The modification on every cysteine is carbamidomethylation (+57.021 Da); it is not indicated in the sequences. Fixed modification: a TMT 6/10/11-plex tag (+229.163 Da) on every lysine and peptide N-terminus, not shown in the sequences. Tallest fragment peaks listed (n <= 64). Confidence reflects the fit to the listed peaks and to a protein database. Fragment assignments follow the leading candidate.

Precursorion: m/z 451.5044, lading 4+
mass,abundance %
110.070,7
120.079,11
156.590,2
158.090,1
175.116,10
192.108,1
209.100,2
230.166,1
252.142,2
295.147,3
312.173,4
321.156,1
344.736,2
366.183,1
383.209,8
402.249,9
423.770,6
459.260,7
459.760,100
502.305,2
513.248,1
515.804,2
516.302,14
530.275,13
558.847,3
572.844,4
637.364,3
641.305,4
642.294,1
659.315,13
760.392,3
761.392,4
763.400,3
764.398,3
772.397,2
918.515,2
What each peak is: y_1 +R at 175.116, y_2 +H at 312.173, y_2++ at 156.590, y_3 +A at 383.209, y_3++ at 192.108, y_4 +F at 530.275, y_5 +E at 659.315, y_6 +I at 772.397, b_2++ +TK at 344.736, b_3++ +D at 402.249, b_4 +D at 918.515, b_4++ at 459.760, b_5++ +I at 516.302, b_6++ +I at 572.844, b_7++ +E at 637.364, y_1-NH3 at 158.090, y_2-NH3 at 295.147, y_3-NH3 at 366.183, y_4-NH3 at 513.248, y_5-H2O at 641.305, y_5-NH3 at 642.294, y_5-H2O++ at 321.156, AH internal at 209.100, H immonium at 110.070, F immonium at 120.079, intact tag at 230.166
Best hit: TKDDIIEFAHR
Probability: 99%
Lower-ranked matches: none found
Matched intensity: 87%; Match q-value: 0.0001; Species: Mus musculus; Neutral mass: 1801.988 Da

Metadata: The sample was prepared from Mus musculus. The sample: run type: fraction series; material: striatum; mixed conditions: vehicle + L-dopa and sitagliptin + L-dopa; fraction: fraction 01. Protein cleavage by trypsin. Acquired on Orbitrap Exploris 240 with HCD.